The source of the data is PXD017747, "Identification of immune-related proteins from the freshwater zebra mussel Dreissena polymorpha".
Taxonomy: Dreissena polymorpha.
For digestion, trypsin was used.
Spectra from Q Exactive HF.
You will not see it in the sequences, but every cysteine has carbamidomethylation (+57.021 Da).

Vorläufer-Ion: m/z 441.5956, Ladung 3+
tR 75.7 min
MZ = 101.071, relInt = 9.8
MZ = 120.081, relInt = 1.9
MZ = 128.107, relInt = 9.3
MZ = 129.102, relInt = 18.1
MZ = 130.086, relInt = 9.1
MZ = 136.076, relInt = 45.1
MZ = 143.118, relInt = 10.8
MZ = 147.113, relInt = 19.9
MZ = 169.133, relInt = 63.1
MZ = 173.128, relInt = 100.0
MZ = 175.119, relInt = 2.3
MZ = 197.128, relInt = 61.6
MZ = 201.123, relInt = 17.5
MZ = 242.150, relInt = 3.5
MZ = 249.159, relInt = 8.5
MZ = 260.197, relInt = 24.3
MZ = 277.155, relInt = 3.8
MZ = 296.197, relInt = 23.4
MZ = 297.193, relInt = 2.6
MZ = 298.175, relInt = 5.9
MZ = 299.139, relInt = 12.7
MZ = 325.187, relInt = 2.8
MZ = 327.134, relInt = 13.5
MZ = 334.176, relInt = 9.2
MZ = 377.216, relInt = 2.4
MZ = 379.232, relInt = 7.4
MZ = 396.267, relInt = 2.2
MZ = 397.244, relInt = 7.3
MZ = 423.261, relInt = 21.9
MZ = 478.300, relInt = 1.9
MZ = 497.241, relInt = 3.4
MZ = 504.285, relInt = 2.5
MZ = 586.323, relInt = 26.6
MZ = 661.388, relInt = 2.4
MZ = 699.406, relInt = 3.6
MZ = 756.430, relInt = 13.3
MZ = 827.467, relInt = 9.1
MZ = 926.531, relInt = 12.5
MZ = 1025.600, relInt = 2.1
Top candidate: TVPVVAGLYYLK (0.99)
Elemental formula: C65H103N13O16
Theoretical neutral mass: 1321.7646 Da
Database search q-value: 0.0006
Residues whose order the peaks leave open: T1-V2
Annotation:
- y1-H2O, 129.102
- y1-NH3, 130.086
- imm(Y), 136.076
- y1, 147.113
- VP-CO internal, 169.133
- a2, 173.128
- VP internal, 197.128
- b2, 201.123
- AGL internal, 242.150
- LY-CO internal, 249.159
- y2, 260.197
- LY internal, 277.155
- VPV internal, 296.197
- b3, 298.175
- YY-CO internal, 299.139
- YY internal, 327.134
- GLY internal, 334.176
- b4-H2O, 379.232
- b4, 397.244
- y3, 423.261
- b5-H2O, 478.300
- GLYY internal, 497.241
- y4, 586.323
- y5, 699.406
- y6, 756.430
- y7, 827.467
- y8, 926.531
- y9, 1025.600